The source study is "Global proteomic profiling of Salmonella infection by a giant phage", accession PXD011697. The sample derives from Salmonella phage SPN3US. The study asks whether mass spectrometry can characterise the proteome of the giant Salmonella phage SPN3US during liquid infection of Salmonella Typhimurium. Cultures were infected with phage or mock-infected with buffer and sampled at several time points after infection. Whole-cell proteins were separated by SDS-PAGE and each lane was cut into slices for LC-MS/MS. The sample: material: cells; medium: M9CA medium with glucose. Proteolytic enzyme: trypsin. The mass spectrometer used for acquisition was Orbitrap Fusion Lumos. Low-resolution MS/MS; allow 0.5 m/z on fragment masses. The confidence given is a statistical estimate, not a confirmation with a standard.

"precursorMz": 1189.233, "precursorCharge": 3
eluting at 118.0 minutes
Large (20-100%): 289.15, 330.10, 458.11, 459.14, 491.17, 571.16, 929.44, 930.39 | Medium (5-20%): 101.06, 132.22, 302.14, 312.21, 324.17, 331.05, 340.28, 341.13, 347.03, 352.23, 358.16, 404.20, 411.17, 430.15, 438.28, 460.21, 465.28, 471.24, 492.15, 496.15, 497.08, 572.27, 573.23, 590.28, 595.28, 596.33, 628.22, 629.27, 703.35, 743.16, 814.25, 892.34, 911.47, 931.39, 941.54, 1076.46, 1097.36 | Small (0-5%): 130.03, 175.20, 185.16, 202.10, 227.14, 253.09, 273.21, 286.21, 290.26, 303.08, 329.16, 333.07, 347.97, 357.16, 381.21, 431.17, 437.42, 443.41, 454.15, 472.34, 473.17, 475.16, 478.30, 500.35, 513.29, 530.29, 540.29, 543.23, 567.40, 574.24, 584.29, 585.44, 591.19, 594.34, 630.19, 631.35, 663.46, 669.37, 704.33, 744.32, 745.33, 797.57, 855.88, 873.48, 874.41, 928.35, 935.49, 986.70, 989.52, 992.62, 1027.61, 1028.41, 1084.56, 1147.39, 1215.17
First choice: C[+39.9949]WQLGDANPILFIHDVGAGGLSNAM[+15.9949]PELVSDGGR (70%); other (30%)
Assignments: 289.15 -> y3+, 302.14 -> a2+, 330.10 -> b2+, 404.20 -> y4+, 430.15 -> a3+, 458.11 -> b3+, 459.14 -> b3+ isotope, 465.28 -> y9++, 491.17 -> y5+, 492.15 -> y5+ isotope, 571.16 -> b4+, 573.23 -> y6-NH3+, 590.28 -> y6+, 591.19 -> y6+ isotope, 628.22 -> b5+, 629.27 -> b5+ isotope, 703.35 -> y7+, 704.33 -> y7+ isotope, 743.16 -> b6+, 744.32 -> b6+ isotope, 814.25 -> b7+, 911.47 -> y9-H2O+, 928.35 -> b8+, 929.44 -> y9+, 930.39 -> y9+ isotope, 1076.46 -> y10+, 1084.56 -> y22++